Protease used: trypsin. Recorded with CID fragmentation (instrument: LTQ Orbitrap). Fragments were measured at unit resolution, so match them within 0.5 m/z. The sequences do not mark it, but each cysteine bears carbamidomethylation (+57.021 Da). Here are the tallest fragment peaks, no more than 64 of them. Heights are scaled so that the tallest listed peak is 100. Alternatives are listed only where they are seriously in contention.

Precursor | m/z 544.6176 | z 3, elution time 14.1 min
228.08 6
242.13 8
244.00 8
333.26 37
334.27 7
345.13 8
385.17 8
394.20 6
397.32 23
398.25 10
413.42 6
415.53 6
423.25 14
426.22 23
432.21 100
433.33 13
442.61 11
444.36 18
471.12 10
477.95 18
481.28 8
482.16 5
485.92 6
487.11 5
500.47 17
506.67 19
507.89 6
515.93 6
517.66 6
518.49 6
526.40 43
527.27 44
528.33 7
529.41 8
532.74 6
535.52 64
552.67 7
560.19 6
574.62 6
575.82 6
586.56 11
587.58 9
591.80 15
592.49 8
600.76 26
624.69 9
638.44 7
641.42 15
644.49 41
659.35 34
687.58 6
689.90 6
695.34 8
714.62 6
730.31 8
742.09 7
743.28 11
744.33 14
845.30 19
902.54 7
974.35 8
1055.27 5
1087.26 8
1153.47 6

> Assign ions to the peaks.
ion	m/z
y2-H2O	228.08
b2	242.13
b5 2+	244.00
y3	333.26
y7-H2O 2+	385.17
y7 2+	394.20
b8 2+	423.25
y4	432.21
y4 iso1	433.33
y9 2+	515.93
y5-H2O	527.27
b10-H2O 2+	535.52
b11-H2O 2+	591.80
b11 2+	600.76
b12-H2O 2+ or y6-H2O	641.42
y6	659.35
b7	730.31
b8	845.30
y8	902.54

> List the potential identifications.
IKGTSDQDQNLVSAR (prob. 99%)

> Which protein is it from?
Serine-type D-Ala-D-Ala carboxypeptidase (dacA2, F9UN64), residues 184 to 198.

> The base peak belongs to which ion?
For m/z 432.21, the assignment is y4: the last 4 residues (VSAR), charge 1+.